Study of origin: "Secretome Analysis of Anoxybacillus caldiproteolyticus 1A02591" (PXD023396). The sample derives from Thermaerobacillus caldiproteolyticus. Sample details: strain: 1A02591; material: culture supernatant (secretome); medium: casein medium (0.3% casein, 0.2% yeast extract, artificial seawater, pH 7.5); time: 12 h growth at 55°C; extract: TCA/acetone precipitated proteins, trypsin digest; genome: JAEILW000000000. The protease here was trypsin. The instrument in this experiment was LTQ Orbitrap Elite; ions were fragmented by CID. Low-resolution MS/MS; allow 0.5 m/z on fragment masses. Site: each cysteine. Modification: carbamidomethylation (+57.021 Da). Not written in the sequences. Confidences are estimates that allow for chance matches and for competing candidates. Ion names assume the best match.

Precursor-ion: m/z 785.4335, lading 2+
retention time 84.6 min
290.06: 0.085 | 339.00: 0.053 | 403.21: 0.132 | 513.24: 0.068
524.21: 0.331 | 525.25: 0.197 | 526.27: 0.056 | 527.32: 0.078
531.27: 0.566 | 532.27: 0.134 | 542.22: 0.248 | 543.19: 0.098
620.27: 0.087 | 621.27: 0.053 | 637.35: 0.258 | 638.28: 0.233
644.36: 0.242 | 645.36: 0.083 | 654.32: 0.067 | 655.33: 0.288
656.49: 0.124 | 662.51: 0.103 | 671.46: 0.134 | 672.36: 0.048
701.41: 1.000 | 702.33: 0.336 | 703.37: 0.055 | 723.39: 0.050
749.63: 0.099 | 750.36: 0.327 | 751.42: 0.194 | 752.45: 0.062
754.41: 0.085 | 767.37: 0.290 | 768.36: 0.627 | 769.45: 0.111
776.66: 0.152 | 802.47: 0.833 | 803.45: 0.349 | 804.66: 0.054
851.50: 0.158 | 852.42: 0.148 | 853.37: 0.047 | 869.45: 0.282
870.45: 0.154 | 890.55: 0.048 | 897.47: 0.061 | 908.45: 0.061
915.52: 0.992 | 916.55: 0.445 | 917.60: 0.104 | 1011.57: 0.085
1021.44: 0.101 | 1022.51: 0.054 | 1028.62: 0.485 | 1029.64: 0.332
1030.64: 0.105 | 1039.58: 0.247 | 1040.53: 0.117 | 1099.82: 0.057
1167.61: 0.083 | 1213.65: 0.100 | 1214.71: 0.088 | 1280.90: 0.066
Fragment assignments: {"290.06": "y2 +DR", "403.21": "y3 +L", "531.27": "y4 +Q", "644.36": "y5 +I", "701.41": "y6 +G", "802.47": "y7 +T", "915.52": "y8 +L", "1028.62": "y9 +I", "1099.82": "y10 +A", "1213.65": "y11 +N", "671.46": "y12 2+ +Q", "542.22": "b5", "655.33": "b6 +I", "768.36": "b7 +L", "869.45": "b8 +T", "1039.58": "b10 +GI", "1167.61": "b11 +Q", "1280.90": "b12 +L", "513.24": "y4-H2O", "897.47": "y8-H2O", "662.51": "y12-H2O 2+", "524.21": "b5-H2O", "637.35": "b6-H2O", "750.36": "b7-H2O", "851.50": "b8-H2O", "908.45": "b9-H2O", "1011.57": "y9-NH3 or a10", "776.66": "prec-H2O 2+", "532.27": "y4 isotope", "543.19": "b5 isotope", "645.36": "y5 isotope", "656.49": "b6 isotope", "702.33": "y6 isotope", "769.45": "b7 isotope", "803.45": "y7 isotope", "870.45": "b8 isotope", "916.55": "y8 isotope", "1029.64": "y9 isotope", "1040.53": "b10 isotope", "1214.71": "y11 isotope"}
Likeliest peptide: EVQNAILTGIQLDR - 99%
Modified residues: none
Calculated monoisotopic mass: 1568.8522 Da
Precursor mass error: +0.1 ppm
Matched intensity: 82%
Backbone bonds with an ion: 11 of 13
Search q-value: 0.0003
Order taken from the database: E1-V2, D13-R14